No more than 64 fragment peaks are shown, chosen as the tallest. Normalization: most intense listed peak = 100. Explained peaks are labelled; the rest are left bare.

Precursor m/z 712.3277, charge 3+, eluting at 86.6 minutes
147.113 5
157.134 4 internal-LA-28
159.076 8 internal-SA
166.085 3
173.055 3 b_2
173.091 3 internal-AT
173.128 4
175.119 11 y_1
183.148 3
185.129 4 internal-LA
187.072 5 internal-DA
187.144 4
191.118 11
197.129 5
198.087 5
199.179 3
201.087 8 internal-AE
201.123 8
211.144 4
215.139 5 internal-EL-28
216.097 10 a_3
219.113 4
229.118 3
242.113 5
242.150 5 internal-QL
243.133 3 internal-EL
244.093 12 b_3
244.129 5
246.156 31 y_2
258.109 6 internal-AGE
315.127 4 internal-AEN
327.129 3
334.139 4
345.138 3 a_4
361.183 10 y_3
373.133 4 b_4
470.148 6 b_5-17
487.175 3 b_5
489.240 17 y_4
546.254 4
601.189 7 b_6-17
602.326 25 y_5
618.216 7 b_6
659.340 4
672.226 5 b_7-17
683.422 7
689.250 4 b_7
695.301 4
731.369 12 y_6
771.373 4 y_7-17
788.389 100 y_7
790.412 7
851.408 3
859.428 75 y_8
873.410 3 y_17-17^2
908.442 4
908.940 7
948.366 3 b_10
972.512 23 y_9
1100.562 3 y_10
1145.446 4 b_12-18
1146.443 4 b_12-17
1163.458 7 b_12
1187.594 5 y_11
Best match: GDAENMATSASQLAGELQDAR
Assignment confidence: confident
Close rivals: none close
Share of listed intensity explained: 79%
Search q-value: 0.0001
Protein match: Ankyrin repeat protein 1 (GL50803_0017097, A0A644F3V6)
Order not fixed by the main ion series: G1-D2, T8-A10

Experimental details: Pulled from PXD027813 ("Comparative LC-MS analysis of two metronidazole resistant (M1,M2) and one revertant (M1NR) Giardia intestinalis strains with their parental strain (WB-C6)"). Sample source (organism): Giardia lamblia ATCC 50803. The sample: material: trophozoite cells; medium: TYI-S-33; strain: WB-C6; genotype: parental, metronidazole sensitive. Enzyme: trypsin. Mass spectrometer Q Exactive Plus, fragmentation HCD.